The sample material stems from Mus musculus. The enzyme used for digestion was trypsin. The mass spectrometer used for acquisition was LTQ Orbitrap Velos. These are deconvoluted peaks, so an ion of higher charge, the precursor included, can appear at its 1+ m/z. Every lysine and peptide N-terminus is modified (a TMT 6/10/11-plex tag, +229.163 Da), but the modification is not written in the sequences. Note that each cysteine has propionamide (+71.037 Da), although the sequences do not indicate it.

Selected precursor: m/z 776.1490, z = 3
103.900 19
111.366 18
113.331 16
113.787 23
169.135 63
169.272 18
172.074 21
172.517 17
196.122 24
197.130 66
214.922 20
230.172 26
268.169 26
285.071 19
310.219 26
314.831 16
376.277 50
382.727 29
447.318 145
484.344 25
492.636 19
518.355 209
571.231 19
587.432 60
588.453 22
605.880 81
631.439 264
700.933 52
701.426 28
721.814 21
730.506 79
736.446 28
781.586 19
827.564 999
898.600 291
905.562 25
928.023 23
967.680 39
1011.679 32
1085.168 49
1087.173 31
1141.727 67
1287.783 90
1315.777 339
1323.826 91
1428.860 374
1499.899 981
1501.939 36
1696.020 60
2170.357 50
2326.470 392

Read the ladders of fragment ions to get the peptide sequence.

Charge 3+ and m/z 776.1490 put the neutral mass of the precursor at 2325.425 Da.

The y ions, taken from the C-terminus, build up from water plus a proton (19.018):
y1 376.277: +357.259 = K(+229.16)
y2 447.318: +71.041 = A
y3 518.355: +71.037 = A
y4 631.439: +113.084 = L/I
y5 730.506: +99.067 = V
y6 827.564: +97.058 = P
y7 898.600: +71.036 = A
y8 1011.679: +113.079 = L/I
Delta (MH+ - last y): 1314.75 = a stretch that the mass alone does not identify

b series (read from the N-terminus; start 1.007, a proton):
b1 587.432: +586.425 = K(+229.16) with the terminal +229.16
b ion 967.680: +380.248 = a stretch that the mass alone does not identify
b ion 1141.727: +174.047 = C(+71.04)
b ion 1315.777: +174.050 = C(+71.04)
b ion 1428.860: +113.083 = L/I
b ion 1499.899: +71.039 = A
b ion 1696.020: +196.121 = a gap that could be P + V

Reading, N- to C-terminus: K<gap 380.248>CCLAPVLAAK (unresolved stretches are given as masses). L stands for leucine or isoleucine, which have the same mass.

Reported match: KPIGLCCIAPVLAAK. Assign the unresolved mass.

PIGL accounts for the 380.248 gap (calc. 380.242).
Peptide mass: 2325.425 Da (calculated).

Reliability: very high, 99%
Peak assignments: 376.277 is y1+ | 447.318 is y2+ | 518.355 is y3+ | 631.439 is y4+ | 730.506 is y5+ | 827.564 is y6+ | 898.600 is y7+ | 1011.679 is y8+ | 587.432 is b1+ | 967.680 is b5+ | 484.344 is b5++ | 1141.727 is b6+ | 1315.777 is b7+ | 1428.860 is b8+ | 1499.899 is b9+ | 1696.020 is b11+ | 1287.783 is a7+ | 169.135 is int. PV-CO | 197.130 is int. PV | 268.169 is int. PIG | 230.172 is intact tag